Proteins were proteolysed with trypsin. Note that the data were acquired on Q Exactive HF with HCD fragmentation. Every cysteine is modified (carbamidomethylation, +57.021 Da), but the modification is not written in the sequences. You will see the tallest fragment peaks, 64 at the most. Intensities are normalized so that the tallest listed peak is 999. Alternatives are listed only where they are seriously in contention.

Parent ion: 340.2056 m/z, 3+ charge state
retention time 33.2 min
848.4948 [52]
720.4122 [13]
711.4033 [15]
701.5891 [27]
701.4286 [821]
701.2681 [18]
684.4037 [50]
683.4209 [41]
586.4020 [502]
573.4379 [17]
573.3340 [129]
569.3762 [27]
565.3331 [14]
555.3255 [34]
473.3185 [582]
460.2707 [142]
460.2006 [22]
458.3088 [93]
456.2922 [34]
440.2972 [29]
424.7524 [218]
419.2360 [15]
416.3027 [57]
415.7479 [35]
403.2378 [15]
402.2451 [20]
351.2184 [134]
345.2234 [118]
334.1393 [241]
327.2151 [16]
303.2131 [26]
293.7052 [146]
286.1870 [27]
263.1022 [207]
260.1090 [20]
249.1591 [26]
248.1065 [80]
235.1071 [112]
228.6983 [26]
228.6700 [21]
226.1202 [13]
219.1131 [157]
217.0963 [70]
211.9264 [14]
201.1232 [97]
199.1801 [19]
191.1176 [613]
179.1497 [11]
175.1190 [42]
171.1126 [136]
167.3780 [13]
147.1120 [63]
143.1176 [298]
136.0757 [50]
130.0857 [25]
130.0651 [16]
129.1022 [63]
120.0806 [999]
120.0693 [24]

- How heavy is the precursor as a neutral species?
  Applying (m/z − 1.00728) × 3 yields 1017.595 Da.

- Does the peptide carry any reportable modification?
  Nope.

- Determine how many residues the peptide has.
  Length: 9 residues.

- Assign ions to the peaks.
  m/z 147.1120: y1 +K
m/z 303.2131: y2 +R
m/z 473.3185: y4 +GL
m/z 586.4020: y5 +L
m/z 293.7052: y5^2
m/z 701.4286: y6 +D
m/z 351.2184: y6^2
m/z 848.4948: y7 +F
m/z 424.7524: y7^2
m/z 460.2707: y8^2 +A
m/z 171.1126: b2 +VA
m/z 129.1022: y1-H2O
m/z 130.0857: y1-NH3
m/z 286.1870: y2-NH3
m/z 456.2922: y4-NH3
m/z 569.3762: y5-NH3
m/z 683.4209: y6-H2O
m/z 684.4037: y6-NH3
m/z 415.7479: y7-H2O^2
m/z 143.1176: a2
m/z 191.1176: int. AF-CO
m/z 219.1131: int. AF
m/z 235.1071: int. FD-CO
m/z 263.1022: int. FD
m/z 327.2151: int. GLR
m/z 334.1393: int. AFD
m/z 440.2972: int. LGLR
m/z 120.0806: Imm-F

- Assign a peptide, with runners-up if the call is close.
  #1 VAFDLGLRK: 99%